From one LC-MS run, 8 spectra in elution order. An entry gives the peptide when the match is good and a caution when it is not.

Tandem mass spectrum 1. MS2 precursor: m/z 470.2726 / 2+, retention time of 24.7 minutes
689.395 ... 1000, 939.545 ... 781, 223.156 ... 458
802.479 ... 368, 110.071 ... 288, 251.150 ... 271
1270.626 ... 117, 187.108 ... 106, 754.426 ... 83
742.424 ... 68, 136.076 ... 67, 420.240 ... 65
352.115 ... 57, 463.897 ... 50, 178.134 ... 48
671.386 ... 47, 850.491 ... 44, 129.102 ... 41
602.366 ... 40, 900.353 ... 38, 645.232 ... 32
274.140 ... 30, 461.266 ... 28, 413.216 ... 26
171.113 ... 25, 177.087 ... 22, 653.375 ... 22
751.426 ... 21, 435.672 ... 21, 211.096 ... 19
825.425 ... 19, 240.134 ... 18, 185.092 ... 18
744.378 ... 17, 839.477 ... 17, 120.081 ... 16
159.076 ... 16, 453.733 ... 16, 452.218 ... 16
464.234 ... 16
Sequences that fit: {"HISSVRAVA": "95%"}
Interpreted peaks: 110.071: Imm-H, 171.113: y2-H2O+, 187.108: internal SV, 223.156: a2+, 251.150: b2+, 274.140: internal SSV, 461.266: precursor-H2O++, 602.366: y6+, 671.386: y7-H2O+, 689.395: y7+, 751.426: b7+, 802.479: y8+, 850.491: b8+

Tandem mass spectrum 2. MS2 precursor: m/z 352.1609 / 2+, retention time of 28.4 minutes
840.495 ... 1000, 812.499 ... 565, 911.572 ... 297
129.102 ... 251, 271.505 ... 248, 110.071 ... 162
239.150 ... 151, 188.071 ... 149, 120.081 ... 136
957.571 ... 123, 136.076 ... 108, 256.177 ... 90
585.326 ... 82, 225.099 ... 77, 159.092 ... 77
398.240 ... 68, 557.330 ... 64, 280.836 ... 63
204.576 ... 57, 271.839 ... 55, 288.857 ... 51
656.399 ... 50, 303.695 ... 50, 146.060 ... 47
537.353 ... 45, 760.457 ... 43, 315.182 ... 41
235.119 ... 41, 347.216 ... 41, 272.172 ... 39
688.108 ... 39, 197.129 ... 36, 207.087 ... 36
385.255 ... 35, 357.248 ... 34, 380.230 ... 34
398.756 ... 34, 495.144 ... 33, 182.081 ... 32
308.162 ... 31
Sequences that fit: none found

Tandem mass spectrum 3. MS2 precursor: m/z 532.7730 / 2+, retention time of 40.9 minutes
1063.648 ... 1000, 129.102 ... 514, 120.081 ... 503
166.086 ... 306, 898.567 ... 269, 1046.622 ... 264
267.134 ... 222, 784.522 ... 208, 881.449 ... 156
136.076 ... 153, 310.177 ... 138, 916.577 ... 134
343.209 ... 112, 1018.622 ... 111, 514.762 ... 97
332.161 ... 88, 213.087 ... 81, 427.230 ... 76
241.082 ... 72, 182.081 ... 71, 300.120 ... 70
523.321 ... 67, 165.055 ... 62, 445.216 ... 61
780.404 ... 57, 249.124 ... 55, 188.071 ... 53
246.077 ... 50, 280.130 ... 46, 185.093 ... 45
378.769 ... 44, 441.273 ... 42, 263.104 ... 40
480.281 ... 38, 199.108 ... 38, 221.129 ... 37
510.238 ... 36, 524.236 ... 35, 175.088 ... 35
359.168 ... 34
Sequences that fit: unknown

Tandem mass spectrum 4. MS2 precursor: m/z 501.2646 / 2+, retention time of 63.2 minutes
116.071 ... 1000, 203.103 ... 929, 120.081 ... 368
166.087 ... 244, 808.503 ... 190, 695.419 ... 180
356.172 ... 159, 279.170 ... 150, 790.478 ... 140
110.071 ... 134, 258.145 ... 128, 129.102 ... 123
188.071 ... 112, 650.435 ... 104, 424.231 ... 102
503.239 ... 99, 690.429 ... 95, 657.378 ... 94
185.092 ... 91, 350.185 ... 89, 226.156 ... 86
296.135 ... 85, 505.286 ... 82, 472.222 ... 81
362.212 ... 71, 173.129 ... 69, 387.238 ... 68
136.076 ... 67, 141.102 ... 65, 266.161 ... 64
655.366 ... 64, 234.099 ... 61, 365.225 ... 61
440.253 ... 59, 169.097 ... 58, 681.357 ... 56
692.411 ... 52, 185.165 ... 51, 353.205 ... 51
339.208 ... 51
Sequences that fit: not identified

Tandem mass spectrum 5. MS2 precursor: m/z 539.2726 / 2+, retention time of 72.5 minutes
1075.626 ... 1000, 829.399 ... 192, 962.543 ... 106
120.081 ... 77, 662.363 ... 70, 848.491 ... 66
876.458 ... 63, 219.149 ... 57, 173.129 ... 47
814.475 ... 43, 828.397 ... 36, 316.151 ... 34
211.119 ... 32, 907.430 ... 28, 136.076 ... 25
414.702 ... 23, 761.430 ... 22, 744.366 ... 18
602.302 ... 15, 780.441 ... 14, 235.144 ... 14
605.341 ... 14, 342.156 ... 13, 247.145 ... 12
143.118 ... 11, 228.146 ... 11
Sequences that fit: {"AVYTTTVHW": "75%", "something else": "25%"}
Interpreted peaks: 136.076: Imm-Y, 143.118: a2+, 342.156: y2+, 744.366: y6+, 907.430: y7+

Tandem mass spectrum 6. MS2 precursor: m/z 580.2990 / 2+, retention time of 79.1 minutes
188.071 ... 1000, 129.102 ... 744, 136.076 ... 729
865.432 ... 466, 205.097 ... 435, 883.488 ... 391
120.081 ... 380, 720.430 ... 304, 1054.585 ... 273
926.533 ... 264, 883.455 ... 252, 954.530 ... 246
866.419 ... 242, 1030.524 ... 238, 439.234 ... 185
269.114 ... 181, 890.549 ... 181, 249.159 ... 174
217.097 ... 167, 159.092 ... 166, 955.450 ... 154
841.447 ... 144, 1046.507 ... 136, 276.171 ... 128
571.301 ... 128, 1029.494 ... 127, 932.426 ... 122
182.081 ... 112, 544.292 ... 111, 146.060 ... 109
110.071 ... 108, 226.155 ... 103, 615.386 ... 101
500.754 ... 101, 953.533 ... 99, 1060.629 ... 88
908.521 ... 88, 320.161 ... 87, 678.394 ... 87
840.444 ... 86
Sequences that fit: {"LYGRNFNYL": "65%", "something else": "35%"}
Interpreted peaks: 120.081: Imm-F, 136.076: Imm-Y, 249.159: a2+, 571.301: precursor-H2O++, 865.432: b7+, 866.419: y7-NH3+, 883.455: y7+, 1029.494: y8-NH3+, 1046.507: y8+

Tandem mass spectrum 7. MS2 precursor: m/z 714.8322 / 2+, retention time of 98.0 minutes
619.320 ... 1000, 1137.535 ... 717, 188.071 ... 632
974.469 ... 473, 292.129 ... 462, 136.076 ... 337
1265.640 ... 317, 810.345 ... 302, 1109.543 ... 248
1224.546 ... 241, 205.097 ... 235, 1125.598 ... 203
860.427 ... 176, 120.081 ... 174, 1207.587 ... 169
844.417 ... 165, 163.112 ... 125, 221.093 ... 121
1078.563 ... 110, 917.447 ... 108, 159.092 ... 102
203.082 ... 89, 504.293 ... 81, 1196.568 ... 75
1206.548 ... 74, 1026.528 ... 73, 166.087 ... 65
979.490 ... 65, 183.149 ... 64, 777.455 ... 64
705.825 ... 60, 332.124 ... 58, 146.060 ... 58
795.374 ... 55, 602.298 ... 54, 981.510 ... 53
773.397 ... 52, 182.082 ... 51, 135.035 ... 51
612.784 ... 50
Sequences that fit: {"RSFLDPGSGGYSW": "90%"}
Interpreted peaks: 120.081: Imm-F, 136.076: Imm-Y, 159.092: Imm-W, 205.097: y1+, 221.093: internal GY, 292.129: y2+, 504.293: b4+, 602.298: b5-NH3+, 612.784: b12++, 619.320: b5+, 705.825: precursor-H2O++, 773.397: b7+, 810.345: y8+, 860.427: b8+, 917.447: b9+, 974.469: b10+, 1109.543: a11+, 1137.535: b11+, 1206.548: b12-H2O+

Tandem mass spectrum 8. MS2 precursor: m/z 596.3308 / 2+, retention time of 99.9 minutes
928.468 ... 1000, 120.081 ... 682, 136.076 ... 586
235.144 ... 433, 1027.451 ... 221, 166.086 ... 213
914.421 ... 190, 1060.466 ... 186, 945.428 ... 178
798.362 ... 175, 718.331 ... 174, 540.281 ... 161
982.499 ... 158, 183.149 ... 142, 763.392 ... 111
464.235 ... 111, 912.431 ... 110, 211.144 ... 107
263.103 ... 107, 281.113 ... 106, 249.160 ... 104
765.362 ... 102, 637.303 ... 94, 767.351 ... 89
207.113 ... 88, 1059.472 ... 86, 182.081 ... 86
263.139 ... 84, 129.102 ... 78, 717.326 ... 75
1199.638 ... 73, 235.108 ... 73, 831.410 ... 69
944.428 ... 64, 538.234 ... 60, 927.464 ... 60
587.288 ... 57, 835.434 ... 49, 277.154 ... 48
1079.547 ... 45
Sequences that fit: unknown

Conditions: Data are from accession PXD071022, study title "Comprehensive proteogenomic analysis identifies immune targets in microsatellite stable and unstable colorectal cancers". The biological source of the sample is Homo sapiens. Experimental condition: material: primary tumor tissue (colon); clinical group: colorectal adenocarcinoma; extract: HLA class I peptides (W6/32 immunoprecipitation). No protease step here; the peptides were measured undigested. Measurements were performed with Orbitrap Ascend as the instrument.